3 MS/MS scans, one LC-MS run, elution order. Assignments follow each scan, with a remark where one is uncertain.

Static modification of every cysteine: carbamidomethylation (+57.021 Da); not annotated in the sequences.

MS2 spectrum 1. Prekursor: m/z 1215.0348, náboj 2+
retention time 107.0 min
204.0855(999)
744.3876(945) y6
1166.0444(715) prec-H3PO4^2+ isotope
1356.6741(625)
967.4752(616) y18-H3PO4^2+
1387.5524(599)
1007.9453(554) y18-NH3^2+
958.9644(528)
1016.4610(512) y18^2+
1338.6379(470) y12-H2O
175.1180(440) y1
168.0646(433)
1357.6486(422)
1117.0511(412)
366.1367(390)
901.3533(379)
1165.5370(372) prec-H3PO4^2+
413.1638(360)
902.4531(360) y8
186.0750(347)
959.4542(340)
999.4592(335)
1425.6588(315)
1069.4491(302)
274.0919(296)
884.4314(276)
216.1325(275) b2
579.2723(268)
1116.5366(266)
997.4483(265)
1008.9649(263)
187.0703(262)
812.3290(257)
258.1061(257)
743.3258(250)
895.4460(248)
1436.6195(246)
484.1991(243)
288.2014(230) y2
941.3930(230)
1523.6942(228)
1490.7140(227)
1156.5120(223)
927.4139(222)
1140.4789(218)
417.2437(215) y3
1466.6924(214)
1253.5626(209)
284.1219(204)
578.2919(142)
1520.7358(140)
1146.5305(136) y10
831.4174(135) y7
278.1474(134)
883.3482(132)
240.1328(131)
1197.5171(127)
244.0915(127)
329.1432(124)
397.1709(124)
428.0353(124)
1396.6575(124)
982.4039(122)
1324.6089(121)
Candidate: SKT(ph)PPSNLS(ph)PIEDASPTEELR as its M+1 isotope (confidence 70%) or S(ph)KTPPSNLS(ph)PIEDASPTEELR as its M+1 isotope (confidence 20%)

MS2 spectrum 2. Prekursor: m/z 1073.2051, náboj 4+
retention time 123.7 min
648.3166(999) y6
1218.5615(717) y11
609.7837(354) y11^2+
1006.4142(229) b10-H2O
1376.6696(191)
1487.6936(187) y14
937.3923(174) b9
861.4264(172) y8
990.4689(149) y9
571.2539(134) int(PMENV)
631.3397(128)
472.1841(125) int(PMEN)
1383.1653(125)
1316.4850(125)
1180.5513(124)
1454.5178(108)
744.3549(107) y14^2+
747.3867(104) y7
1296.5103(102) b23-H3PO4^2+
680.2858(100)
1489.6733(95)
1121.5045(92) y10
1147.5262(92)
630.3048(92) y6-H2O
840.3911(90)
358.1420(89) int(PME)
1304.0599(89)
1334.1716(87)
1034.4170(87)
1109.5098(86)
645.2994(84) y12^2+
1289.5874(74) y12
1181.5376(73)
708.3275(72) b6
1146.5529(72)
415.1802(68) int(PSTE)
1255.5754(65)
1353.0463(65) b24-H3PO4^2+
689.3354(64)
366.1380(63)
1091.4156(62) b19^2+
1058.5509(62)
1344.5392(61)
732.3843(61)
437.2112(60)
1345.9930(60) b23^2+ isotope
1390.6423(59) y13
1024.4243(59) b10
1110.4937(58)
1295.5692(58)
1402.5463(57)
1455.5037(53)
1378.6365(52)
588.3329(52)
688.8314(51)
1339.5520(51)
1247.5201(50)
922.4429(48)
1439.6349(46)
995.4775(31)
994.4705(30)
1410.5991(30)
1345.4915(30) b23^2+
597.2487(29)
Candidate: SVYSDRGGDSPDS(ph)S(ph)PEEQKS(ph)VIEIPTAPMENVPSTESK (confidence 35%) or SVYSDRGGDS(ph)PDSS(ph)PEEQKS(ph)VIEIPTAPMENVPSTESK (confidence 30%) or SVYSDRGGDS(ph)PDS(ph)S(ph)PEEQKSVIEIPTAPMENVPSTESK (confidence 15%) or SVYSDRGGDS(ph)PDS(ph)SPEEQKS(ph)VIEIPTAPMENVPSTESK (confidence 5%)

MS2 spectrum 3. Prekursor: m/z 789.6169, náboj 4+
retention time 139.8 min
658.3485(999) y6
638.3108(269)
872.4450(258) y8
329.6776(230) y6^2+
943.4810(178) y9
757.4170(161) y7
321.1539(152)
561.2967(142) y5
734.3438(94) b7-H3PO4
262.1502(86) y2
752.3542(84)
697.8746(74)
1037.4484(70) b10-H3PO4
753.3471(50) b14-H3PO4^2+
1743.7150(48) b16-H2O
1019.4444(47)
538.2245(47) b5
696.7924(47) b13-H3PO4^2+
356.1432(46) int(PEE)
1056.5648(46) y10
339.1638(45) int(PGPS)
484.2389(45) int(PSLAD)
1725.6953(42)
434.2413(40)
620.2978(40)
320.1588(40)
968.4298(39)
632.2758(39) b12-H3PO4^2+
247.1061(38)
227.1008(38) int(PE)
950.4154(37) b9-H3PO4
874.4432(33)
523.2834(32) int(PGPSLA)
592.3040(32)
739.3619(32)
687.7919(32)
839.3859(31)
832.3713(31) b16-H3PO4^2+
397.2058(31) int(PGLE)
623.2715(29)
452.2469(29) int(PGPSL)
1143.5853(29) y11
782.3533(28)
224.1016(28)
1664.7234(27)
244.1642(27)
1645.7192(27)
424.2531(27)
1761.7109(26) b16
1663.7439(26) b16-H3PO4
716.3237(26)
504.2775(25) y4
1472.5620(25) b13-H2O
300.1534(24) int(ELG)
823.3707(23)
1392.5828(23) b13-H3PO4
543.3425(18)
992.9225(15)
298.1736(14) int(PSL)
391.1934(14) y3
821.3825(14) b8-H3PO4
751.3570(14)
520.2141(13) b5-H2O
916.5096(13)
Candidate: EN(deam)GHVT(ph)ISESPEELGTPGPSLADVPGLESR (confidence 90%)
Modified residues: deamidation on N2 and phosphorylation on T6
Mass error: +1.3 ppm
Matched intensity: 70%

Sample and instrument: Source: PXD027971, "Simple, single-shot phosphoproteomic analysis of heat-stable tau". The study's record names Macaca mulatta and Rattus norvegicus. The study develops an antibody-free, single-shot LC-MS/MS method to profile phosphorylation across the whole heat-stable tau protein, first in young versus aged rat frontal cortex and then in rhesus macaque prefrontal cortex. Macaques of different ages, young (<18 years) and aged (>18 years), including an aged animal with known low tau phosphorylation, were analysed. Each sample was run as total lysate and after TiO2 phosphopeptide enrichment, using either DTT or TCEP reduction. Recorded for this sample: material: dorsolateral prefrontal cortex; time: 15.5 years of age; age group: young; extract: heat-stable fraction, TiO2 phosphopeptide enrichment. Proteolytic enzyme: trypsin. Instrument for these spectra: Q Exactive.